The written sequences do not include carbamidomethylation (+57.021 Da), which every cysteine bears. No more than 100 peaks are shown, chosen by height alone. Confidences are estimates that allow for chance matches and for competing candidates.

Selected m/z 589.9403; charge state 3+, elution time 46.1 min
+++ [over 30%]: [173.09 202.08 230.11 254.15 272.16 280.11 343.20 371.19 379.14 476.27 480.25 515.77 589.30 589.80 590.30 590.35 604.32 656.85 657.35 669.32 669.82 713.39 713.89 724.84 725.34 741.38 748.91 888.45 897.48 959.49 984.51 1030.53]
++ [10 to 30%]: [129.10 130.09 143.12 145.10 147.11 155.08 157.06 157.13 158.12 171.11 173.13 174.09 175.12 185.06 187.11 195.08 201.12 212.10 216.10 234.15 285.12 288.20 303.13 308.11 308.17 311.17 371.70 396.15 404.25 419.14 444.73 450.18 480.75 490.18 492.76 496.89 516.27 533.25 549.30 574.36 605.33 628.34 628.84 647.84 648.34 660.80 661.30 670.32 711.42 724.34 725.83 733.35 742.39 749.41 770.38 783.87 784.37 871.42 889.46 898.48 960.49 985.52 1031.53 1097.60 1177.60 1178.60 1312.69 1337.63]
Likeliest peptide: SNTQCFAAFHQGMLR
Confidence: secure, 99%
Next best: nothing close
Calculated mass: 1766.7981 Da | Precursor error: +0.6 ppm | Share of listed intensity explained: 50% | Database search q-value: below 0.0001 | Protein match: Glutamate-1-semialdehyde 2,1-aminomutase (hemL, A0AA86ALB2) | Position in protein: 375-389 | Protein's organism: Sulfurospirillum multivorans | Precursor neutral mass: 1766.799 Da | Residues whose order the peaks leave open: S1-N2, G12-M13
Fragment ions:
y1: 175.12
y2: 288.20
y4: 476.27
y5: 604.32
y6: 741.38
y6++: 371.19
y7: 888.45
y7++: 444.73
y8: 959.49
y8++: 480.25
y9: 1030.53
y9++: 515.77
y10: 1177.60
y11: 1337.63
y11++: 669.32
y12++: 733.35
y13++: 783.87
b2: 202.08
b3: 303.13
y7-NH3: 871.42
y11-NH3++: 660.80
y12-NH3++: 724.84
b2-NH3: 185.06
b3-H2O: 285.12
a2: 174.09
internal TQ-H2O: 212.10
internal NT: 216.10
internal TQ: 230.11
internal CF-CO: 280.11
internal CF: 308.11
internal CFA: 379.14
internal CFAA: 450.18
y6++ 13C: 371.70
y8++ 13C: 480.75
y9++ 13C: 516.27
y5 13C: 605.33
y11-NH3++ 13C: 661.30
y11++ 13C: 669.82
y11++ 13C2: 670.32
y12-NH3++ 13C: 725.34
y12-NH3++ 13C2: 725.83
y6 13C: 742.39
y13++ 13C: 784.37
y7 13C: 889.46
y8 13C: 960.49
y9 13C: 1031.53
y10 13C: 1178.60
Probable co-eluting peptide: ATVALGGTLSGEHGIGLSK (3+), giving y1 147.11, b2 173.09, y2 234.15, b3 272.16, b4 343.20, y4 404.25, y6 574.36, y7 711.42, y9 897.48, y10 984.51, y11 1097.60, y14 1312.69

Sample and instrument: Species in the dataset: Sulfurospirillum multivorans and Sulfurospirillum cavolei NBRC 109482. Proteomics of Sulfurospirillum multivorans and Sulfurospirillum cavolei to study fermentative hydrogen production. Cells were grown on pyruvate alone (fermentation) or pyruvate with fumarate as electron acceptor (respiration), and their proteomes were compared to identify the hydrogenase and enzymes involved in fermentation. Sample details: material: cells; extract: crude extract, short SDS gel cleanup. The protein sample was treated with trypsin for digestion. Note that the data were acquired on Orbitrap Fusion with HCD fragmentation.